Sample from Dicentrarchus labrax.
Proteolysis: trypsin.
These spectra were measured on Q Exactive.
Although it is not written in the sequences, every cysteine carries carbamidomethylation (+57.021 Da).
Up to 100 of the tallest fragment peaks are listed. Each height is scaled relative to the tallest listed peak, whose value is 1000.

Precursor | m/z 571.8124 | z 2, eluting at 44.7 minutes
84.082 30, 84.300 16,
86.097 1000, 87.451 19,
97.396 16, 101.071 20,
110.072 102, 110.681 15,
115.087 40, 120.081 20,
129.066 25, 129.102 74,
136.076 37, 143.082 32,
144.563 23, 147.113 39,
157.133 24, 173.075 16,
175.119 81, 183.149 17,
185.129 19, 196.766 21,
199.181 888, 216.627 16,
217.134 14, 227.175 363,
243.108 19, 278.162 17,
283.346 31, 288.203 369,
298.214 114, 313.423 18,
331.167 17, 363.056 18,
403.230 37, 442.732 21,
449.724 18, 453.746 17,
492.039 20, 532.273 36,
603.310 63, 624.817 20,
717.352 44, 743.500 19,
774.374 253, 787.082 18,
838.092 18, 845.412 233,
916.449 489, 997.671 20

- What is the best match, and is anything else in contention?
  LIAAGNAEDLR
Probability: 99%

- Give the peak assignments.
  86.097 is immonium L/I, 101.071 is int AG-CO, 115.087 is int AA-CO, 129.066 is int AG, 143.082 is int AA, 157.133 is int IA-CO, 175.119 is y1, 185.129 is int IA, 199.181 is a2, 227.175 is b2, 243.108 is int AGN, 288.203 is y2, 298.214 is b3, 403.230 is y3, 449.724 is y9-H2O++, 532.273 is y4, 603.310 is y5, 717.352 is y6, 774.374 is y7, 845.412 is y8, 916.449 is y9

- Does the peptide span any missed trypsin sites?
  None.

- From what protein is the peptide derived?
  Carnitine O-palmitoyltransferase 2, mitochondrial (cpt2, A0A8C4GJM7), residues 315 to 325.